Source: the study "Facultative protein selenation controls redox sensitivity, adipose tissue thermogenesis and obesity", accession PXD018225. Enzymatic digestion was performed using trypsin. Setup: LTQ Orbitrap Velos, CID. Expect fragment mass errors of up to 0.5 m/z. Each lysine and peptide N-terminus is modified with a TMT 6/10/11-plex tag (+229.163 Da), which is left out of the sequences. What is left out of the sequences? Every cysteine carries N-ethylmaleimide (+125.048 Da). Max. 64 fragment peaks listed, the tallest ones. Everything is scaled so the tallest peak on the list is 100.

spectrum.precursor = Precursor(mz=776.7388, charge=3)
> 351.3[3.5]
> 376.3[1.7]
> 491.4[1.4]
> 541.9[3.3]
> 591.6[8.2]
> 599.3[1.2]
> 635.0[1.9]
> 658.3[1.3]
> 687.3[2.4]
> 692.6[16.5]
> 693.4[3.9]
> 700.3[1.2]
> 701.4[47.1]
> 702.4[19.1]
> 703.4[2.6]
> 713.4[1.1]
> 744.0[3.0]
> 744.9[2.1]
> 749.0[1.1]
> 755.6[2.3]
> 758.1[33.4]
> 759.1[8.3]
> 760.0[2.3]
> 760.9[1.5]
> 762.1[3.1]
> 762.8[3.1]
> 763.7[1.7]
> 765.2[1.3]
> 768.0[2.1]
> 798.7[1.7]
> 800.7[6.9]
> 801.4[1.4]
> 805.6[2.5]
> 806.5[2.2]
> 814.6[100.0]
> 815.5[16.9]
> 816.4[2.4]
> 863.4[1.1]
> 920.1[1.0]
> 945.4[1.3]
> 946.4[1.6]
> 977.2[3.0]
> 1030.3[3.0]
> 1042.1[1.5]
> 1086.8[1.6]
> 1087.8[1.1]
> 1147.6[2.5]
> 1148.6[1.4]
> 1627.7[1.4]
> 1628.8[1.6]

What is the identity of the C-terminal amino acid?
Lysine [K].

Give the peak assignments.
y4 = 701.4, y4²⁺ = 351.3, y8 = 1147.6, b8²⁺ = 541.9, b9²⁺ +V = 591.6, b11²⁺ +SD = 692.6, b12²⁺ +M = 758.1, b13-H2O²⁺ = 805.6, y5 or b13²⁺ = 814.6, y4 isotope = 702.4, y8 isotope = 1148.6

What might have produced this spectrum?
EHGGETQNVSDMIPLDK
Confidence: secure

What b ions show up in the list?
b8, b9, b11 and b12.

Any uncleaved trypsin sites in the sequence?
Missed sites: 0.

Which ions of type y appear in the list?
y4 and y8.

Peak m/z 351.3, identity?
At m/z 351.3 the ion is y4²⁺, which denotes the last 4 residues (PLDK), charge 2+.